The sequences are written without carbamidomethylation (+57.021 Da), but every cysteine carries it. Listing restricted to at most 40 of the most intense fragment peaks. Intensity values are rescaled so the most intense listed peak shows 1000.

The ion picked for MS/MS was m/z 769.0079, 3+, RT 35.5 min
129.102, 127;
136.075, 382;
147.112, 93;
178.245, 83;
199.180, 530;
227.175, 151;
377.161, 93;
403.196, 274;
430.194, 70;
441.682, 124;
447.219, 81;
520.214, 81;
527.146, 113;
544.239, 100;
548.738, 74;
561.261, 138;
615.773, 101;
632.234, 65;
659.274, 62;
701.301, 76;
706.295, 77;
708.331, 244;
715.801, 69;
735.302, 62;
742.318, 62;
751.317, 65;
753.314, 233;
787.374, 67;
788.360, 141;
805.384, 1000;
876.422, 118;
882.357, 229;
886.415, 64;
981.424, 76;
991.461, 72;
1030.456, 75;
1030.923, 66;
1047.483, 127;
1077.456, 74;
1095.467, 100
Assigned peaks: y1 +K (147.11), y4 +NGE (447.22), y5 +N (561.26), y6 +F (708.33), y7 +P (805.38), y7^2 (403.20), y8 +A (876.42), y10 +GN (1047.48), b2 +LI (227.18), b6 (753.31), b6^2 (377.16), b7 +E (882.36), b7^2 (441.68), b8 +V (981.42), b10 +GG (1095.47), y1-18 (129.10), y4-17 (430.19), y5-17 (544.24), y7-18 (787.37), y7-17 (788.36), y10-17 (1030.46), y19-18^2 (1030.92), b6-18 (735.30), b10-18 (1077.46), b13-18^2 (706.30), a2 (199.18), internal SD[Cation:Al]YH (527.15), internal PFNNGE (659.27), Y immonium (136.08)
Candidate peptides:
* LISDYHEVGGYGNAPFNNGEK plus an aluminium ion in place of three protons (+23.958 Da), site not determined	90%
From protein: Hemin-binding protein (CUB97_05925, A0A2M8M9F8); Location: 42-62; Taxon: Prevotella intermedia; Neutral mass: 2304.002 Da

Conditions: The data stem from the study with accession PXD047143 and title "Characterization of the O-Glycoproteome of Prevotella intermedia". The biological source of the sample is Prevotella intermedia ATCC 25611 = DSM 20706. Recorded for this sample: strain: ATCC 25611. Protein cleavage by trypsin. Spectra from Orbitrap Fusion Lumos.